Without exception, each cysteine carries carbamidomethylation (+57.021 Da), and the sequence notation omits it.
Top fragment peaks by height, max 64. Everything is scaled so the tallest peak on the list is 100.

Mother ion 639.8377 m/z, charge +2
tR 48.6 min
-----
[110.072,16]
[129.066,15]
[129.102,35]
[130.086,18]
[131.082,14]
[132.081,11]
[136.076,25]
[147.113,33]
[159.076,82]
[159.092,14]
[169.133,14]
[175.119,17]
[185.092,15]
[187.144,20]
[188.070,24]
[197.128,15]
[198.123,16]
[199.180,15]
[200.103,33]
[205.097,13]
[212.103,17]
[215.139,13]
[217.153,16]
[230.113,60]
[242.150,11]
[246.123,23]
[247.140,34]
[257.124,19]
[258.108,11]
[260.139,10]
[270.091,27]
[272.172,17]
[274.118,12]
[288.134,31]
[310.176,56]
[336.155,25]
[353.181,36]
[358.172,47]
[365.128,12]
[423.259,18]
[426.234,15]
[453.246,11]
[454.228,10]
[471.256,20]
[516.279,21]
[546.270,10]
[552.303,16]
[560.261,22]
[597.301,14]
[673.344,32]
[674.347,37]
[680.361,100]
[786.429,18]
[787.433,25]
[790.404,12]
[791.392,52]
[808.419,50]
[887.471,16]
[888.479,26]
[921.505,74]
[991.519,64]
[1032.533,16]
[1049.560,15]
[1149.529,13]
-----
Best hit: TGAQLQGAELYK
Confidence in the match: confident, 99%
Other candidates: none
Modified residues: none; Elemental formula: C56H91N15O19; Calculated monoisotopic mass: 1277.6616 Da; Error: -0.6 ppm; Intensity explained: 55%; Backbone bonds with an ion: 9 of 11; From protein: Cullin-1 (A0A0F7SSL9); Position in protein: 69-80; Protein's organism: Phaffia rhodozyma; Residues whose order the peaks leave open: T1-G2, G7-A8
Fragment assignments: 680.361 = y6 | 159.076 = b2 | 921.505 = y8 | 230.113 = b3 | 310.176 = y2 | 791.392 = y7-NH3 | 808.419 = y7 | 358.172 = b4 | 129.102 = y1-H2O | 147.113 = y1 | 200.103 = AQ internal | 136.076 = imm Y | 516.279 = y9-H2O^2 | 471.256 = b5 | 257.124 = GAQ internal | 423.259 = y3 | 130.086 = y1-NH3 | 212.103 = b3-H2O | 552.303 = y4 | 1032.533 = y9-NH3 | 1049.560 = y9 | 129.066 = GA internal | 131.082 = a2 | 790.404 = y7-H2O | 242.150 = QL internal | 453.246 = b5-H2O | 258.108 = GAE internal | 454.228 = b5-NH3

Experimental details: The sample originates from Phaffia rhodozyma. Conditions of this sample: strain: CBS 6938; genotype: wild type; material: cells; time: 12 h culture; extract: K-ε-GG ubiquitin remnant peptide enrichment. Protease: trypsin. The spectra come from Q Exactive HF-X, and fragmentation was by HCD.